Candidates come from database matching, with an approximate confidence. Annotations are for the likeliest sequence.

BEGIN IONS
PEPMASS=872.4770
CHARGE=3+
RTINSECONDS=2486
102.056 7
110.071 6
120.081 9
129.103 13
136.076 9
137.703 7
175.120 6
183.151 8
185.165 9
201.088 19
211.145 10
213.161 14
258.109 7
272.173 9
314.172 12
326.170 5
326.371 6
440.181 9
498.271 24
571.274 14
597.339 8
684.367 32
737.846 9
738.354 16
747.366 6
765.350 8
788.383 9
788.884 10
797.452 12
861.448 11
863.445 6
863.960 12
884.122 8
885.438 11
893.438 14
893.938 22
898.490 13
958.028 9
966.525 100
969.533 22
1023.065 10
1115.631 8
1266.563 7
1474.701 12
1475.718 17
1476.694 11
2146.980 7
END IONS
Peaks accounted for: 102.06 = immonium E, 136.08 = immonium Y, 175.12 = y1, 185.17 = a2, 213.16 = b2, 272.17 = y2, 326.17 = internal VPE, 498.27 = y4, 597.34 = y5, 684.37 = y6, 797.45 = y7, 898.49 = y8, 969.53 = y9
Sequence: VLVSYYGTPTPINQLATISVPEPR
Probability: 90%
Formula: C120H191N29O36
Calculated monoisotopic mass: 2614.4007 Da
Matched intensity: 28%
Source protein: Ribosome-recycling factor (frr, A0A1M6B384)
Protein positions: 41-64
Measured neutral mass: 2614.409 Da

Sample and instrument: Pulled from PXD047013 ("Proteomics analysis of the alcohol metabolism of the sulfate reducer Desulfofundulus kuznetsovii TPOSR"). The sample was prepared from Desulfofundulus sp. TPOSR. The sample: strain: TPOSR (DSM 110707); genome: GCF_011393055.1; material: cells; treatment: lactate (20 mM) as electron donor; time: mid-exponential phase. Cleavage enzyme: trypsin. Acquisition details: instrument Orbitrap Exploris 480, fragmentation HCD.